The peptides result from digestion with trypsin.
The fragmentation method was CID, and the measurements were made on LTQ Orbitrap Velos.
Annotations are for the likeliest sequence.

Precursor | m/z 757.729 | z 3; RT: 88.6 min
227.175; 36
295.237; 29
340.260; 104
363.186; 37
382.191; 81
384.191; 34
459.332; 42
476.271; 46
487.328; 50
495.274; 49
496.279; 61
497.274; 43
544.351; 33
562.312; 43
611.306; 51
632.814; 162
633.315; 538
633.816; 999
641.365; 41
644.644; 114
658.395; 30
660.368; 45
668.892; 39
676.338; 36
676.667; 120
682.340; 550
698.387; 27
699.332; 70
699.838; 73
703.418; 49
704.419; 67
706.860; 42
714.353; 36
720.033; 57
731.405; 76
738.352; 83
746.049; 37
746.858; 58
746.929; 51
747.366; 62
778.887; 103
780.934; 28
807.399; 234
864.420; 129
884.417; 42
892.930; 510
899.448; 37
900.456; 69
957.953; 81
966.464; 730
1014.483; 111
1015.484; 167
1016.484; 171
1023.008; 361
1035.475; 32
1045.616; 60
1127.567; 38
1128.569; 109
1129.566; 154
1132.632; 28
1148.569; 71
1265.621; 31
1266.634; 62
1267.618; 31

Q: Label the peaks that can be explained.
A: y6 = 660.37 | y7 +A = 731.41 | y11++ = 562.31 | y14++ +SSD = 706.86 | y16++ +GS = 778.89 | y17++ +G = 807.40 | y18++ +N = 864.42 | y19++ +G = 892.93 | y20++ +F = 966.46 | y20+++ = 644.64 | y21++ +I = 1023.01 | y21+++ = 682.34 | y22+++ +L = 720.03 | b2 +LL = 227.18 | b3 +I = 340.26 | b4 +F = 487.33 | b5 +G = 544.35 | b6 +N = 658.40 | b12 = 1148.57 | b15++ +AAH = 714.35 | b19++ = 899.45 | y19-NH3++ = 884.42 | y20-NH3++ = 957.95 | b6-NH3 = 641.37 | b7-NH3 = 698.39 | a4 = 459.33

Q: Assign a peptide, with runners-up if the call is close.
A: LLIFGNGGSSSDAAHIAGELVSR [near certain]